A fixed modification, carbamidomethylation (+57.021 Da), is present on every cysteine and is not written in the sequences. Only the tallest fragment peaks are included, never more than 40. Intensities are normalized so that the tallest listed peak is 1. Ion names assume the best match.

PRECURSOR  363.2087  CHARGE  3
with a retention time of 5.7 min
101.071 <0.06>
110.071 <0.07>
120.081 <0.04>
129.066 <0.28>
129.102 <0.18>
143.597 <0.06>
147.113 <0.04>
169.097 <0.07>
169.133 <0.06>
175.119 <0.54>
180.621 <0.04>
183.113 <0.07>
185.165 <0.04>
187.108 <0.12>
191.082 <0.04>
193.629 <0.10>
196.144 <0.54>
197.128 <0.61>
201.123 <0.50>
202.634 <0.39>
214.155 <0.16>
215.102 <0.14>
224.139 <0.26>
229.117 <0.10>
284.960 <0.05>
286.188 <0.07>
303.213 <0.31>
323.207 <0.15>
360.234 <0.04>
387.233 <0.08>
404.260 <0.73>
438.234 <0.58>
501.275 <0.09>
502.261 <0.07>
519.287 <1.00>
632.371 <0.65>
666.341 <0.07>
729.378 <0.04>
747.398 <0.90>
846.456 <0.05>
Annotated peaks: 175.119 = y1 | 303.213 = y2 | 404.260 = y3 | 202.634 = y3^2+ | 519.287 = y4 | 632.371 = y5 | 747.398 = y6 | 286.188 = y2-NH3 | 143.597 = y2-NH3^2+ | 387.233 = y3-NH3 | 193.629 = y3-H2O^2+ | 501.275 = y4-H2O | 502.261 = y4-NH3 | 224.139 = b2-H2O | 323.207 = b3-H2O | 438.234 = b4-H2O | 666.341 = b6-H2O | 101.071 = a1 | 214.155 = a2 | 187.108 = int VD-CO | 201.123 = int DL-CO | 215.102 = int VD | 229.117 = int DL
Potential peptides:
  QIVDLDTKR - 99%
PTMs: none; Molecular formula: C46H82N14O16; Error: +0.9 ppm; Matched intensity: 76%; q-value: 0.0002; Measured neutral mass: 1086.604 Da; Residues the ladder does not order: Q1-V3

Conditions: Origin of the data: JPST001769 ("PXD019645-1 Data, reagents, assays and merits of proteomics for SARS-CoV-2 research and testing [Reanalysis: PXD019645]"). Protease used: trypsin. MS used: Orbitrap Fusion Lumos.